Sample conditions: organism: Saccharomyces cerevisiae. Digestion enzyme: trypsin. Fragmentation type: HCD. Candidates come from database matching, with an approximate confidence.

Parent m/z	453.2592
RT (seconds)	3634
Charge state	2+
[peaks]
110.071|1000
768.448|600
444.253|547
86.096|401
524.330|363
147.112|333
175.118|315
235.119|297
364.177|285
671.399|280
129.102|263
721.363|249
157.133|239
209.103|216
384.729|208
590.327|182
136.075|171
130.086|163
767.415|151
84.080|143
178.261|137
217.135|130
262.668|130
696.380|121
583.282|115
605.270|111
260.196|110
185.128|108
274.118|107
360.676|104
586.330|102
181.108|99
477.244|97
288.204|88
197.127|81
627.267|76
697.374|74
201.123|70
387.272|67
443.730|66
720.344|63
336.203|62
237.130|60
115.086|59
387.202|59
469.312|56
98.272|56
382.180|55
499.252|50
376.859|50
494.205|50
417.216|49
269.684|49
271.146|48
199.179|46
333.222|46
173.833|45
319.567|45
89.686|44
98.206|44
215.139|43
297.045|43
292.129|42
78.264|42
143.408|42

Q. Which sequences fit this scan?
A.
* HPFHVLR (confident, 98%)

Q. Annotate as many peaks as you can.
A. immonium H at 110.071 | y6 at 768.448 | precursor-H2O++ at 444.253 | immonium L/I at 86.096 | y4 at 524.330 | y1 at 175.118 | b2 at 235.119 | b3-H2O at 364.177 | y5 at 671.399 | y6++ at 384.729 | y4++ at 262.668 | y2 at 288.204 | y3 at 387.272 | y5++ at 336.203

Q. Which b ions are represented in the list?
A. b2.

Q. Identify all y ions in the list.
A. y1, y2, y3, y4, y5 and y6.

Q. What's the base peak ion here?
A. That peak, m/z 110.071, is immonium H: the immonium ion of histidine.

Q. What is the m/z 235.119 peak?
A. m/z 235.119 is labelled b2, which refers to the first 2 residues (HP), charge 1+.